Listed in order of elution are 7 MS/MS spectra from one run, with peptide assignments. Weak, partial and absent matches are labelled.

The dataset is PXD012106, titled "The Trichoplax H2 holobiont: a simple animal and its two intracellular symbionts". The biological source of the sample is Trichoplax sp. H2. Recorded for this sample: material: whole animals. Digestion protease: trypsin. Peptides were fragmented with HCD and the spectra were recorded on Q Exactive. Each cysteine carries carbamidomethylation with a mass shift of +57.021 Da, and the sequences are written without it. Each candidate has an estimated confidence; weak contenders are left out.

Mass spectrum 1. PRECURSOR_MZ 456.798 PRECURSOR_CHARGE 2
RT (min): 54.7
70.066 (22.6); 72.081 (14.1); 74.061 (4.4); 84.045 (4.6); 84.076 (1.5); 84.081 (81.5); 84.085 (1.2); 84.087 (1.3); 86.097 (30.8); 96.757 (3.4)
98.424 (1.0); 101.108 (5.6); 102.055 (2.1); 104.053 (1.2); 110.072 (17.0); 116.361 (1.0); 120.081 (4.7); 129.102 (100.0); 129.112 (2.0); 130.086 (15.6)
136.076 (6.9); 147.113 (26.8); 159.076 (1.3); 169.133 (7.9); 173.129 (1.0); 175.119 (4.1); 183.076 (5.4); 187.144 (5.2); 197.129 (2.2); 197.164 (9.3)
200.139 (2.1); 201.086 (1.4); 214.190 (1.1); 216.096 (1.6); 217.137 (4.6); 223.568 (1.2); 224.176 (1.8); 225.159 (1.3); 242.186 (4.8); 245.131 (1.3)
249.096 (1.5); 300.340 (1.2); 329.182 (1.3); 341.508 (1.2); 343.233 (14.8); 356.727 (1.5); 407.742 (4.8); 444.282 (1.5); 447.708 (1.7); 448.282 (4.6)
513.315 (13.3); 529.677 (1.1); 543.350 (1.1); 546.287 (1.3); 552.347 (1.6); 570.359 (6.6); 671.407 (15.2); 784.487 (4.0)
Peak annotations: y1 +K = 147.113 | y3 +PV = 343.233 | y4 +T = 444.282 | y5 +V = 543.350 | y7 +GA = 671.407 | y8 +L = 784.487 | b2 +KL = 242.186 | b6 = 570.359 | y1-H2O = 129.102 | y1-NH3 = 130.086 | b2-H2O = 224.176 | b2-NH3 = 225.159 | b6-H2O = 552.347 | a1 = 101.108 | a2 = 214.190 | precursor-NH3++ = 448.282 | internal GAVT = 329.182 | imm P = 70.066 | imm V = 72.081 | imm T = 74.061 | imm K-NH3 = 84.081 | imm L/I = 86.097
Proposed peptides:
1. KLGAVTPVK (confidence 0.99)

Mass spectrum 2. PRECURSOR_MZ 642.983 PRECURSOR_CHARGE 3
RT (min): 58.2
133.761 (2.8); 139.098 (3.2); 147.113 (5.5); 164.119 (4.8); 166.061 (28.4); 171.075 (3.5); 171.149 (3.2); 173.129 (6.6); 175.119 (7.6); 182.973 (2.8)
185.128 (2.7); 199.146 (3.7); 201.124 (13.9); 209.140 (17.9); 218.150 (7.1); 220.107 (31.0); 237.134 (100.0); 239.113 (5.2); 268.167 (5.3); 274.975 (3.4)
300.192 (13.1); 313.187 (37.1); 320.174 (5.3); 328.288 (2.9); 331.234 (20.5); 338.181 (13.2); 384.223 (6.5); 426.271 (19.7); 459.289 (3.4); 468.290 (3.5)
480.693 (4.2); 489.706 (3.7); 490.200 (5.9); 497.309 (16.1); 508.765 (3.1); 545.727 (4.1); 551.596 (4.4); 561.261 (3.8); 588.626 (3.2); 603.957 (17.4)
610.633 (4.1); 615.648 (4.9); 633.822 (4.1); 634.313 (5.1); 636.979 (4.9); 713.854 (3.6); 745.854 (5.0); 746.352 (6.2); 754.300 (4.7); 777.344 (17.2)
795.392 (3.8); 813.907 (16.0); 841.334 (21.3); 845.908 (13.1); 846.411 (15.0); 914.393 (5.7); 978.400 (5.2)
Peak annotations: y1 +R = 175.119 | y6 = 754.300 | y7 +S = 841.334 | y8 +H = 978.400 | y8++ = 489.706 | y13++ = 745.854 | y14++ +V = 795.392 | y15++ +T = 845.908 | b2 +VH = 237.134 | b3 +T = 338.181 | y5-CH4SO = 561.261 | y8-CH4SO = 914.393 | y8-H2O++ = 480.693 | y13-CH4SO++ = 713.854 | y15-CH4SO++ = 813.907 | b3-H2O = 320.174 | a2 = 209.140 | precursor-H2O+++ = 636.979 | internal TVV = 300.192 | y13++ 13C = 746.352 | y15++ 13C = 846.411
Proposed peptides:
1. VHTVVVSVQHSESM[+15.9949]SER (confidence 0.90)

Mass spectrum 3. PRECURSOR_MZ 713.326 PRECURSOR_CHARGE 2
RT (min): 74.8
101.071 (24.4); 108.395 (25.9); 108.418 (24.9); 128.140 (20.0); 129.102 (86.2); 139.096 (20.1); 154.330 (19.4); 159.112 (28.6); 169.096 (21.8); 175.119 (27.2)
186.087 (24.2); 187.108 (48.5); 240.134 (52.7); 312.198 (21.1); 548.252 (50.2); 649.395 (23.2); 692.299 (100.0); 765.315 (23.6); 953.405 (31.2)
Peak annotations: y5 = 548.252 | y7 +GS = 692.299 | y9 +NF = 953.405 | b2 +VS = 187.108 | y1-H2O = 129.102 | b2-H2O = 169.096 | b3-H2O = 240.134 | a2 = 159.112 | internal AN = 186.087
Proposed peptides:
1. VSANTNFGSGPCSK (confidence 0.90)

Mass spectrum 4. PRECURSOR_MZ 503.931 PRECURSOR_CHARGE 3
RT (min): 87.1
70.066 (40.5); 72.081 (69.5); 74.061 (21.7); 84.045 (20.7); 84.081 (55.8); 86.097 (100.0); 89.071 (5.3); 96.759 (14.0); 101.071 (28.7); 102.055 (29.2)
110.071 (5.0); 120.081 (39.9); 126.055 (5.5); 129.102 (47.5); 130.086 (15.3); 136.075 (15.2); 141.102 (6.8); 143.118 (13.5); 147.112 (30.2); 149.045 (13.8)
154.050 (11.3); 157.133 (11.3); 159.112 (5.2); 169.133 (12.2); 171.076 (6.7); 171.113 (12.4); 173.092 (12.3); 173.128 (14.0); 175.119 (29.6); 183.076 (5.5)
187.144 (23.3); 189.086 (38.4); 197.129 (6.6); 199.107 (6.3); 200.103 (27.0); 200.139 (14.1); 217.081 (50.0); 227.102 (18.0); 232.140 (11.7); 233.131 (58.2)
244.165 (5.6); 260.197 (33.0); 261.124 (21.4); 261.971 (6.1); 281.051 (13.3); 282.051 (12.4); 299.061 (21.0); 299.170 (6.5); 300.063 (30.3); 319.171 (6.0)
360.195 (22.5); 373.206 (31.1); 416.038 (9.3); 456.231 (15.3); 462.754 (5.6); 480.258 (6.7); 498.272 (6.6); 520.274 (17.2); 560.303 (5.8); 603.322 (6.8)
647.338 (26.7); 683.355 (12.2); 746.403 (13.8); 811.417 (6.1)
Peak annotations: y1 +R = 175.119 | y3 +GS = 319.171 | y4 +H = 456.231 | y6 +NL = 683.355 | y7 +Q = 811.417 | y8++ +I = 462.754 | y9++ +A = 498.272 | b2 +SE = 217.081 | y11-NH3++ = 603.322 | a2 = 189.086 | internal AQV = 299.170 | imm V = 72.081 | imm E-H2O = 84.045 | imm L/I = 86.097 | imm Q = 101.071 | imm E = 102.055 | imm H = 110.071
Proposed peptides:
1. SEAQVAIQNLHGSR (confidence 0.99)

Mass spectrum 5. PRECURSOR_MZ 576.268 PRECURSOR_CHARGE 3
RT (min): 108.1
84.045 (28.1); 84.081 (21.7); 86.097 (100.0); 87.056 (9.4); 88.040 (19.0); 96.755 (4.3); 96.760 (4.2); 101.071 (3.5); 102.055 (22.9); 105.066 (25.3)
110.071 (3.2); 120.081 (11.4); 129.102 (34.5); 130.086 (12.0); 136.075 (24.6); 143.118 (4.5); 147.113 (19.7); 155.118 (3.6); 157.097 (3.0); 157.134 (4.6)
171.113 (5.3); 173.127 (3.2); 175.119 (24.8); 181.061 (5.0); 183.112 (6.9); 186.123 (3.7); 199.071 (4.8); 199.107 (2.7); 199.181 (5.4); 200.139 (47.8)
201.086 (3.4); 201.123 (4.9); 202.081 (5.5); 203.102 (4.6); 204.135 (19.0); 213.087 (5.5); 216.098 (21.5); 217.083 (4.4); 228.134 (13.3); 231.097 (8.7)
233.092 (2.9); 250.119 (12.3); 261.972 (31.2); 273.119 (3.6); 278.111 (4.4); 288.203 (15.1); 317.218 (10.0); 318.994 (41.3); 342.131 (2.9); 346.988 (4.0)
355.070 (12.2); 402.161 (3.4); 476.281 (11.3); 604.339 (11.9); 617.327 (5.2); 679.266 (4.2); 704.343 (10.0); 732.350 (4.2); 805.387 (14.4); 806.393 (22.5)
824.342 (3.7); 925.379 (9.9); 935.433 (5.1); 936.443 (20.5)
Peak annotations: y1 +R = 175.119 | y2 +I = 288.203 | y4 +ST = 476.281 | y5 +Q = 604.339 | y7 +SD = 806.393 | y8 +E = 935.433 | b2 +NY = 278.111 | b6 = 679.266 | y3-H2O++ = 186.123 | a1 = 87.056 | a2 = 250.119 | internal NSEA = 402.161 | imm E-H2O = 84.045 | imm L/I = 86.097 | imm D = 88.040 | imm Q = 101.071 | imm E = 102.055 | imm Y = 136.075
Proposed peptides:
1. NYNSEAIESDQSTIR (confidence 0.99)

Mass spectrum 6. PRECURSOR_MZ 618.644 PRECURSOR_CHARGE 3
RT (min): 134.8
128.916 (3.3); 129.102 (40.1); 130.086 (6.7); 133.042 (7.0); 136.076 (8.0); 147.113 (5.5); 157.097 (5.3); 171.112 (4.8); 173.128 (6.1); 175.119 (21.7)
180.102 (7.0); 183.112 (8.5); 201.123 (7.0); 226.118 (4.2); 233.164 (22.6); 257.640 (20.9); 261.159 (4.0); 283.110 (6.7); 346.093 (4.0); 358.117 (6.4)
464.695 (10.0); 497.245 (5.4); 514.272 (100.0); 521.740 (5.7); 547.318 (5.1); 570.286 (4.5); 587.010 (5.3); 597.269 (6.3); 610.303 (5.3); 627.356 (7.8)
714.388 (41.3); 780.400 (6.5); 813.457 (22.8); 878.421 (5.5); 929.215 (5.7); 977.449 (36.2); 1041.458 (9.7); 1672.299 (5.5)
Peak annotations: y1 +R = 175.119 | y4 +PQN = 514.272 | y4++ = 257.640 | y5 +L = 627.356 | y6 +S = 714.388 | y7 +V = 813.457 | b2 +VG = 157.097 | b9++ = 464.695 | b10 +I = 1041.458 | y4-NH3 = 497.245 | a2 = 129.102 | internal SL-CO = 173.128 | internal SL-H2O = 183.112 | internal SL = 201.123 | internal PQ = 226.118
Proposed peptides:
1. VGM[+15.9949]EDAHTAIVSLPQNR (confidence 0.90)

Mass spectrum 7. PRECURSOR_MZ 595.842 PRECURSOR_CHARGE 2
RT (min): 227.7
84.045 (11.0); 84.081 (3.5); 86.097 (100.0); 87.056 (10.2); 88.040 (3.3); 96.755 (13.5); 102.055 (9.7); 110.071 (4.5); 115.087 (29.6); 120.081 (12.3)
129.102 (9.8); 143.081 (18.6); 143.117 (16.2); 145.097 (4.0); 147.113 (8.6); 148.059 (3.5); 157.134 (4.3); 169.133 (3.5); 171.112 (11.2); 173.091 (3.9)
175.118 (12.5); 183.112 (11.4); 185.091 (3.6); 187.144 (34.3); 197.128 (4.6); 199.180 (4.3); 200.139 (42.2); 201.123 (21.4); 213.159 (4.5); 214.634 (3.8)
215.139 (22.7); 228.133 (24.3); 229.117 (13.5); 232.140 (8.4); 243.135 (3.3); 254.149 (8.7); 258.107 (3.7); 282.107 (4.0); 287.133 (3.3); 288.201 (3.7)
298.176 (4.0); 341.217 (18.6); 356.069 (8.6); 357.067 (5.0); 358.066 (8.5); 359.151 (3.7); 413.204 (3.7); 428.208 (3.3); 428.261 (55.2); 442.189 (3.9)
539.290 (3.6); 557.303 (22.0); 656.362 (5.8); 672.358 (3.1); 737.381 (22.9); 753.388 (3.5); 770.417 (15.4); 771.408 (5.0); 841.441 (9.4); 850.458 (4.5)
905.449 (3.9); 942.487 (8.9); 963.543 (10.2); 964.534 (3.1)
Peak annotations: y1 +K = 147.113 | y7 = 737.381 | y8 +I = 850.458 | y9 +L = 963.543 | b2 +NI = 228.133 | b3 +L = 341.217 | y1-H2O = 129.102 | a1 = 87.056 | a2 = 200.139 | imm K-NH3 = 84.081 | imm L/I = 86.097 | imm F = 120.081
Proposed peptides:
1. NILIPTFSASK (confidence 0.50)
2. NILLPTFSASK (confidence 0.50)
Leucine and isoleucine cannot be told apart here.
Looks chimeric with: AADTTLVAVTANVEPVGR/3 at m/z 595.32, with b2 = 143.081 | y1 = 175.118 | y2 = 232.140 | b3 = 258.107 | y4 = 428.261 | y5 = 557.303 | b7 = 672.358 | y7 = 770.417